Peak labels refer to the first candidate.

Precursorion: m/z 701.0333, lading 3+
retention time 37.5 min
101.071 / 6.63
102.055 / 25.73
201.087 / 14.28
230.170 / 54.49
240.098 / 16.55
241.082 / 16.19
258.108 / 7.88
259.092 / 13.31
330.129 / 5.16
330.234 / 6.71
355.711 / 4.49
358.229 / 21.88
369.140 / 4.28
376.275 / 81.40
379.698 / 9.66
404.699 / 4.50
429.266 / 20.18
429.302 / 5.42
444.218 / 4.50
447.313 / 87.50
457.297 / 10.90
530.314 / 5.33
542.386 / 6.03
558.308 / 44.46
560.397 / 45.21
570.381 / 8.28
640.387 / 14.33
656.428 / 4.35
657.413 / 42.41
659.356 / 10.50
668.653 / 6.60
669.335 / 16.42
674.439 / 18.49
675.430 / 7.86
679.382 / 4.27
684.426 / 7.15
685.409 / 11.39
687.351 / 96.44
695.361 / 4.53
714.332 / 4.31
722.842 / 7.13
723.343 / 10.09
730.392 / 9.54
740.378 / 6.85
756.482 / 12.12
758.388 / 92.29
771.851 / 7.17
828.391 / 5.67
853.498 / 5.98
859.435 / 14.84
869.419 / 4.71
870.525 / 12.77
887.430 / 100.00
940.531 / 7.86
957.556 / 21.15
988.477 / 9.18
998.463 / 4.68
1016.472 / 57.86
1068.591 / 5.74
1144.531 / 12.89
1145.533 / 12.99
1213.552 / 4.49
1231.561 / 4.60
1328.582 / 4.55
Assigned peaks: {"376.28": "y1", "447.31": "y2", "560.40": "y3", "657.41": "y4", "756.48": "y5", "870.53": "y6", "957.56": "y7", "358.23": "b1", "429.27": "b2", "558.31": "b3", "687.35": "b4", "758.39": "b5", "887.43": "b6", "1016.47": "b7", "1144.53": "b8", "1231.56": "b9", "429.30": "y2-H2O", "542.39": "y3-H2O", "640.39": "y4-NH3", "853.50": "y6-NH3", "940.53": "y7-NH3", "1068.59": "y8-NH3", "669.34": "b4-H2O", "740.38": "b5-H2O", "869.42": "b6-H2O", "998.46": "b7-H2O", "1213.55": "b9-H2O", "1328.58": "b10-NH3", "330.23": "a1", "530.31": "a3", "659.36": "a4", "730.39": "a5", "859.44": "a6", "988.48": "a7", "695.36": "precursor-NH3+++", "201.09": "int AE", "240.10": "int EQ-H2O", "241.08": "int EE-H2O", "258.11": "int EQ", "259.09": "int EE", "330.13": "int AEE", "101.07": "Q immonium", "102.06": "E immonium", "230.17": "intact tag", "1145.53": "b8 isotope"}
Peptide call: [+229.1629]-QAEEAEEQSNVN[-17.0265]LAK[+229.1629]
Estimated confidence: 70%
Runners-up: none in contention

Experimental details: The biological source of the sample is Mus musculus. Sample conditions: strain: C57BL/6J; material: quadriceps muscle; extract: TiO2 phosphopeptide enrichment (acetyl-lysine flow-through); sex: female; mixed groups: young, aged, aged + Corylin, pooled reference. Proteins were digested with trypsin. The data come from Orbitrap Fusion Lumos.